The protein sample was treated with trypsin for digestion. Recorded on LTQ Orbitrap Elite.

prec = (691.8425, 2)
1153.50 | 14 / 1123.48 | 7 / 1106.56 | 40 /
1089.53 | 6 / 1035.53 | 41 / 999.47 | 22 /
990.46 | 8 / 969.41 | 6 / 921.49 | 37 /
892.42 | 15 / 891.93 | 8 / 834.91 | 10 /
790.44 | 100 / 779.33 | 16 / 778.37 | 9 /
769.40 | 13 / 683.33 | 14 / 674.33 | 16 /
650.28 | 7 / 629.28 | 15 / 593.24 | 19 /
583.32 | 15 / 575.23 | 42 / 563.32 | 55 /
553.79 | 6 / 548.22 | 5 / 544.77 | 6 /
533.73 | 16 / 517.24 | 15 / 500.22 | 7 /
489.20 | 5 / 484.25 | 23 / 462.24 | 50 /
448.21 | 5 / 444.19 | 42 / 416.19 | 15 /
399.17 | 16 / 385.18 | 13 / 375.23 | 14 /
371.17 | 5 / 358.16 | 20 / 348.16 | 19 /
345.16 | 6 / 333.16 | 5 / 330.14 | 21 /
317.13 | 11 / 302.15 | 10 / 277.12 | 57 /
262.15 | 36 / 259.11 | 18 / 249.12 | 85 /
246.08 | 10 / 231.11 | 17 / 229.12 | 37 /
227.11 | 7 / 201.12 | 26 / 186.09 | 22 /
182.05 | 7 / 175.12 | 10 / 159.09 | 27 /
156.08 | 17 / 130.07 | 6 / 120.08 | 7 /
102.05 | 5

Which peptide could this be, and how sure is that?
EFANMVQTSISR
Reliability: firm

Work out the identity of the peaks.
102.05 -> a(1); 120.08 -> immonium F; 175.12 -> y(1); 186.09 -> int(AN); 201.12 -> int(SI); 249.12 -> a(2); 259.11 -> b(2)-H2O; 262.15 -> y(2); 277.12 -> b(2); 317.13 -> int(ANM); 330.14 -> b(3)-H2O; 333.16 -> int(FAN); 345.16 -> int(NMV); 348.16 -> b(3); 444.19 -> b(4)-H2O; 553.79 -> y(10) 2+; 563.32 -> y(5); 575.23 -> b(5)-H2O; 593.24 -> b(5); 683.33 -> precursor-NH3 2+; 790.44 -> y(7); 921.49 -> y(8); 1035.53 -> y(9); 1089.53 -> y(10)-NH3; 1106.56 -> y(10)

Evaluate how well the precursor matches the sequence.
With a calculated m/z of 691.8403, the error comes to +3.2 ppm.

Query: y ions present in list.
y1, y2, y5, y7, y8, y9 and y10.

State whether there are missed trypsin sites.
The peptide contains none.

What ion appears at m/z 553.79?
m/z 553.79 represents y(10) 2+, namely the last 10 residues (ANMVQTSISR), charge 2+.